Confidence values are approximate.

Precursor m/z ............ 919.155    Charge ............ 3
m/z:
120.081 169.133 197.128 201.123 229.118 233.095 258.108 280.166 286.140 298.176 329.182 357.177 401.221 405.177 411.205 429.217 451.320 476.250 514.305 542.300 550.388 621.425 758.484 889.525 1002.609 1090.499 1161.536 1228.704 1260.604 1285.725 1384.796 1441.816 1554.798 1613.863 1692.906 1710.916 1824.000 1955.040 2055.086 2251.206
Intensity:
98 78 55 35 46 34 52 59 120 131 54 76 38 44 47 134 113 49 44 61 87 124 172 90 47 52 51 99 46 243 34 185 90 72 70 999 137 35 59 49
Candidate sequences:
1. VEGAFPVTMLPGDGVGPELMHAVK[TMTpro], probability 0.99
Modified residues: a TMTpro tag on K24
Elemental formula: C118[13C]7H200N28[15N]2O35S2
Matched intensity: 87%
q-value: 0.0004
Source protein: Isocitrate dehydrogenase [NAD] subunit beta, mitochondrial (Idh3B, Q68FX0)
Observed mass: 2754.443 Da
Stretches of unproven order: V1-E2, F5-T8, G12-D13, P17-E18
Assignments: y1 +K[TMTpro] = 451.320, y2 +V = 550.388, y3 +A = 621.425, y4 +H = 758.484, y5 +M = 889.525, y6 +L = 1002.609, y8 +PE = 1228.704, y9 +G = 1285.725, y10 +V = 1384.796, y11 +G = 1441.816, y13 +GD = 1613.863, y14 +P = 1710.916, y15 +L = 1824.000, y16 +M = 1955.040, b2 +VE = 229.118, b3 +G = 286.140, b4 +A = 357.177, y14-H2O = 1692.906, a2 = 201.123, a4 = 329.182, internal-PV-CO = 169.133, internal-PV = 197.128, internal-TM = 233.095, internal-EGA = 258.108, internal-PVT-H2O = 280.166, internal-PVT = 298.176, internal-EGAF = 405.177, internal-PVTM = 429.217, internal-PVTML = 542.300, imm(F) = 120.081

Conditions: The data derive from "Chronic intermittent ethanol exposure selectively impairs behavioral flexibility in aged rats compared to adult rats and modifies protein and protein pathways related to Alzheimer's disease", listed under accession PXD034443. The origin of the sample is Rattus norvegicus. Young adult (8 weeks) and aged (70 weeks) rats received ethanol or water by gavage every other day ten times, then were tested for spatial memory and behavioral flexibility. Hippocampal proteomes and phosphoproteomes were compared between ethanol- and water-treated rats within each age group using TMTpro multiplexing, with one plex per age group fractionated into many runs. The digest was prepared with trypsin. The experiment used Q Exactive HF as its mass spectrometer.